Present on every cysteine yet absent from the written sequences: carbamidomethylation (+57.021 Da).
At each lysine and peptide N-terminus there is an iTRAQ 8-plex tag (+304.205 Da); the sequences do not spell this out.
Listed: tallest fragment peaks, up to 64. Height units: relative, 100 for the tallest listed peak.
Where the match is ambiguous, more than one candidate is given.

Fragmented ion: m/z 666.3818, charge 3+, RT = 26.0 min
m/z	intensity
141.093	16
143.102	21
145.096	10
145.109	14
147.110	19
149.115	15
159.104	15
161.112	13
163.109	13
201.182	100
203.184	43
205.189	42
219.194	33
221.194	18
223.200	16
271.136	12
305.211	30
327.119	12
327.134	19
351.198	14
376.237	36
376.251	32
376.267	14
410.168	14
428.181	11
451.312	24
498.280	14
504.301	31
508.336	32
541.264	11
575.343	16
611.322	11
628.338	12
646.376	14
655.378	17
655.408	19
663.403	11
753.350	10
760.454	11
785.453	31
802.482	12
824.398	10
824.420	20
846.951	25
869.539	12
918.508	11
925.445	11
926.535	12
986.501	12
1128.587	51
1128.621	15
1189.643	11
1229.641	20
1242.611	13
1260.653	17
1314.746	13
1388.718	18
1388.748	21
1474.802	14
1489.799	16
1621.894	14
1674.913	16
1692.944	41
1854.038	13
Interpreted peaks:
y1 +K	451.312
y2 +G	508.336
y3 +F	655.408
y5 +TI	869.539
y13	1621.894
b1 +A	376.251
b2 +Q	504.301
b3 +A	575.343
b4 +A	646.376
b5 +R	802.482
b9	1128.621
b10 +T	1229.641
b12 +IF	1489.799
y4-NH3 2+	376.237
b5-NH3	785.453
b8-H2O 2+	498.280
intact tag	305.211
Leading candidate: AQAARPGGDTIFGK
Conf.: 99%
Modified residues: only the fixed ones
Error: -4.0 ppm
Protein match: Histidine triad nucleotide binding protein 1 (HINT1, A0ABI7YBX7)
Location: 8-21
Precursor neutral mass: 1996.124 Da

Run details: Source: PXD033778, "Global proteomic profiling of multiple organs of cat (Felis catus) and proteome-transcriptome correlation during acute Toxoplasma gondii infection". Sample species: Felis catus. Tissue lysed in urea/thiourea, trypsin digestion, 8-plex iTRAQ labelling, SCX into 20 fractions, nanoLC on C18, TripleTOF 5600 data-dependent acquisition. Digested with trypsin. The instrument was TripleTOF 5600.